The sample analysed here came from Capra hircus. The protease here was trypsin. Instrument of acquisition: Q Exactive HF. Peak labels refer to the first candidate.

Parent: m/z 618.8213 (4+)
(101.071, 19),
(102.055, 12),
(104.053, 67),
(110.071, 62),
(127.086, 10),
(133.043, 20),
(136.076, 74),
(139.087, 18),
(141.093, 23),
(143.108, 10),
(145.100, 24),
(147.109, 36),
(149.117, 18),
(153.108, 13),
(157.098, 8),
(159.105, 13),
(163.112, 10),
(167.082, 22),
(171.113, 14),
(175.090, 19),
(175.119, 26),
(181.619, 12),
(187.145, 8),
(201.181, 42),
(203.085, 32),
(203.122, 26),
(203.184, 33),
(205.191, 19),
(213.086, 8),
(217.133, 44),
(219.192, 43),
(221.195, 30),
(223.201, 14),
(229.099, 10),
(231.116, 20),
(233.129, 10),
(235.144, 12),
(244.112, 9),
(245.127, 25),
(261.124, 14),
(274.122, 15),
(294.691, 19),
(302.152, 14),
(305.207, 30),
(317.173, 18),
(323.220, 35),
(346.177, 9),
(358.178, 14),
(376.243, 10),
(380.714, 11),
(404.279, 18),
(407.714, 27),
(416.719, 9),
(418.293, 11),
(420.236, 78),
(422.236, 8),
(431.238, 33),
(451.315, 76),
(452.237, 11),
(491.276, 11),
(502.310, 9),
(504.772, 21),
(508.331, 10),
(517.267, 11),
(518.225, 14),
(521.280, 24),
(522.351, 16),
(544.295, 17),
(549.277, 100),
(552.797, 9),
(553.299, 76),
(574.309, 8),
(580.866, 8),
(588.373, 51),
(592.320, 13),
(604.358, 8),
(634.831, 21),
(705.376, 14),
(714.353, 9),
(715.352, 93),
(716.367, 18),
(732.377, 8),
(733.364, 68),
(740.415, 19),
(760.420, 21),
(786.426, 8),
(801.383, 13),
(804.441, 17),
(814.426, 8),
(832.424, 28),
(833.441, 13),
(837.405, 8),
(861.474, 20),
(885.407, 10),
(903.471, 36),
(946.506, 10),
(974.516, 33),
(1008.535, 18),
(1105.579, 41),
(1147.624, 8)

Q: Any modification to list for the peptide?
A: Yes, it carries an iTRAQ 8-plex tag on the N-terminus and an iTRAQ 8-plex tag on K17.

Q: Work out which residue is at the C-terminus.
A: Lysine [K].

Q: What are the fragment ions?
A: 549.277 b2+, 715.352 b4-H2O+, 420.236 b1+, 451.315 y1+, 553.299 y7++, 136.076 Y immonium, 733.364 b4+, 104.053 M immonium, 110.071 H immonium, 588.373 y2+, 217.133 internal PF-CO, 1105.579 y7+, 903.471 b6+, 974.516 b7+, 431.238 y5++, 203.085 internal AM, 832.424 b5+, 203.122 internal MV-CO, 245.127 internal PF, 521.280 a2+, 504.772 y6++, 760.420 y4+, 634.831 y8++, 861.474 y5+, 231.116 internal MV, 294.691 y2++, 175.090 internal AM-CO, 1008.535 y6+, 804.441 a5+, 544.295 y7-H2O++, 274.122 internal AAM, 171.113 internal VA, 261.124 internal YP, 302.152 internal AMV, 518.225 internal PFTGD, 102.055 E immonium, 380.714 y4++, 233.129 internal YP-CO, 946.506 a7+, 346.177 internal PFT, 422.236 y5-H2O++, 814.426 b5-H2O+

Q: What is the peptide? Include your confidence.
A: (itraq8)-DEPSVAAMVYPFTGDHK(itraq8)
Posterior probability: 0.99

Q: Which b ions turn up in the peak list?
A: b1, b2, b4, b5, b6 and b7.

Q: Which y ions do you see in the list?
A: y1, y2, y4, y5, y6, y7 and y8.

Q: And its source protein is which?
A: ATP-citrate synthase (ACLY, A0A8C2R286), residues 522 to 538.